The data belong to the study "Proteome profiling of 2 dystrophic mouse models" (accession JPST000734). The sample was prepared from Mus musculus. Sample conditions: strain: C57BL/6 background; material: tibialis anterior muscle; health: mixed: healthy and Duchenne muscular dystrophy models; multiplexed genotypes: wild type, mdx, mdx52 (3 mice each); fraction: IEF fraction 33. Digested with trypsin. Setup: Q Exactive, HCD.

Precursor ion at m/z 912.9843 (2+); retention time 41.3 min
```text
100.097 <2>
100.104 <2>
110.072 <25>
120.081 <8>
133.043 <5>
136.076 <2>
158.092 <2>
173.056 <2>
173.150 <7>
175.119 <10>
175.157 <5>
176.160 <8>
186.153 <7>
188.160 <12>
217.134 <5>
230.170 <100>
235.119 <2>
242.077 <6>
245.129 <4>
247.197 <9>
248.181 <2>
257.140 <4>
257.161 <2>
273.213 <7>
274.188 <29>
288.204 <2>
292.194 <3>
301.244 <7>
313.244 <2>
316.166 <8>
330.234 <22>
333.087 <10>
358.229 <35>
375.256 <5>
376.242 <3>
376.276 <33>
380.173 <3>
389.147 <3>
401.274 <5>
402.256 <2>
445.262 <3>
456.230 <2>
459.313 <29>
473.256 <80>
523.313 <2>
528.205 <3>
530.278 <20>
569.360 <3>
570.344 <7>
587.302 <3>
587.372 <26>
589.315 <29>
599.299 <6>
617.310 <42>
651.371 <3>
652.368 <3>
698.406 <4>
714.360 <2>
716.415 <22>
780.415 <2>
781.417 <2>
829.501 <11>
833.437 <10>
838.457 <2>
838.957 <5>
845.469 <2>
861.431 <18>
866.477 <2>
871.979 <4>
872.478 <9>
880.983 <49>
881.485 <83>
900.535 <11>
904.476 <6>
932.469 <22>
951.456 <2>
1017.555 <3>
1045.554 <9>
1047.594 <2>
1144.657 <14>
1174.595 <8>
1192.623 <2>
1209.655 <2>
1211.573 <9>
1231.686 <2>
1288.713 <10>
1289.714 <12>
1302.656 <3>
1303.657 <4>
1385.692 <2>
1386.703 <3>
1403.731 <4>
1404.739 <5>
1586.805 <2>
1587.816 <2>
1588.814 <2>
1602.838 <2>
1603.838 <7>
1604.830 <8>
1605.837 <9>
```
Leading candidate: [TMT6plex]-QDGSPFAIEQM[Oxidation]K[TMT6plex]
Chance of being right: 99%
Other contenders: none in contention
Molecular formula: C74[13C]8H131N17[15N]2O25S
Calculated mass: 1823.9493 Da
Precursor mass error: +2.6 ppm
Explained intensity: 72%
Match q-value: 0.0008
Protein match: 3-hydroxyisobutyryl-CoA hydrolase, mitochondrial (Hibch, Q8QZS1)
Residues: 285-296
Measured neutral mass: 1823.954 Da
Order not fixed by the main ion series: none
Peak assignments: y1 376.276; y2 523.313; y3 651.371; y4 780.415; b1 358.229; b2 473.256; b3 530.278; b4 617.310; b5 714.360; b6 861.431; b7 932.469; b8 1045.554; b9 1174.595; b10 1302.656; y2-CH4SO 459.313; y3-CH4SO 587.372; y4-CH4SO 716.415; y5-CH4SO 829.501; y6-CH4SO 900.535; y8-CH4SO 1144.657; y9-CH4SO 1231.686; y10-CH4SO 1288.713; y11-CH4SO 1403.731; b2-NH3 456.230; b4-H2O 599.299; b11-CH4SO 1385.692; a1 330.234; a2 445.262; a4 589.315; a6 833.437; a8 1017.555; precursor-CH4SO 2+ 880.983; precursor-NH3 2+ 904.476; int. PFA 316.166; immonium F 120.081; tag ion 230.170; precursor-CH4SO 2+ 13C 881.485; y10-CH4SO 13C 1289.714; b10 13C 1303.657; b11-CH4SO 13C 1386.703; y11-CH4SO 13C 1404.739